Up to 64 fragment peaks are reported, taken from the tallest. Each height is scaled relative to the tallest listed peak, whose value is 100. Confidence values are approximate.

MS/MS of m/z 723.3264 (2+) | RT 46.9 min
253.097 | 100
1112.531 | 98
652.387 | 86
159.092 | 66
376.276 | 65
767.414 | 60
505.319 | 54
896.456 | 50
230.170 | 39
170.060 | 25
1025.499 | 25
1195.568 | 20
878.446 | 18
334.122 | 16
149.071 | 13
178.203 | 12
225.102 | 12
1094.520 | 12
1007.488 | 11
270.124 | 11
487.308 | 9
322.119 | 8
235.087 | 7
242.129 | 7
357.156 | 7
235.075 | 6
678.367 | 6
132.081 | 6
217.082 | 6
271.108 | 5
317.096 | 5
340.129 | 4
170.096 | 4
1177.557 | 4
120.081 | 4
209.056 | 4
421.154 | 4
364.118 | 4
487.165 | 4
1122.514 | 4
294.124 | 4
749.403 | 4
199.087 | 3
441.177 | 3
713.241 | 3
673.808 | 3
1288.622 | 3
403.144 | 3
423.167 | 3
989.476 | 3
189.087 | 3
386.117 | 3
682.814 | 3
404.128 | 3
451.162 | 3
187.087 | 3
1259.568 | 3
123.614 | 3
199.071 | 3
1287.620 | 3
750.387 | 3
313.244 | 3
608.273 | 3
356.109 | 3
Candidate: WM[Oxidation]SEEDFEK[TMT6plex]
Reliability: 99%
Modified residues: oxidation on M2 and a TMT 6/10/11-plex tag on K9
Molecular formula: C61[13C]4H93N12[15N]O22S
Share of listed intensity explained: 71%
Cleavages seen: 8 of 8
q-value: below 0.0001
From protein: Phosphoenolpyruvate carboxykinase, cytosolic [GTP] (Pck1, Q9Z2V4)
Protein positions: 116-124
Species: Mus musculus
Measured neutral mass: 1444.638 Da
Order not shown by the fragments: none
Ion assignments: 376.276: y1, 505.319: y2, 652.387: y3, 767.414: y4, 896.456: y5, 1025.499: y6, 1112.531: y7, 1259.568: y8, 334.122: b2, 421.154: b3, 487.308: y2-H2O, 749.403: y4-H2O, 750.387: y4-NH3, 878.446: y5-H2O, 1007.488: y6-H2O, 1094.520: y7-H2O, 1195.568: y8-CH4SO, 270.124: b2-CH4SO, 357.156: b3-CH4SO, 403.144: b3-H2O, 189.087: internal-SE-CO, 199.071: internal-SE-H2O, 217.082: internal-SE, 235.075: internal-M[Oxidation]S, 364.118: internal-M[Oxidation]SE, 120.081: Imm-F, 159.092: Imm-W, 230.170: cleaved tag

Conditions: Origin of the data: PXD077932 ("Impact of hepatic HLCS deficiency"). The material is from Mus musculus. Sample details: run type: fraction series; material: liver; genotype: Hlcs floxed; time: 24 h fasted; tmt mix: eGFP-injected control and iCre-injected Hlcs liver knockout; fraction: 24. Proteins were subjected to digestion with trypsin. Setup: Orbitrap Fusion Lumos, HCD.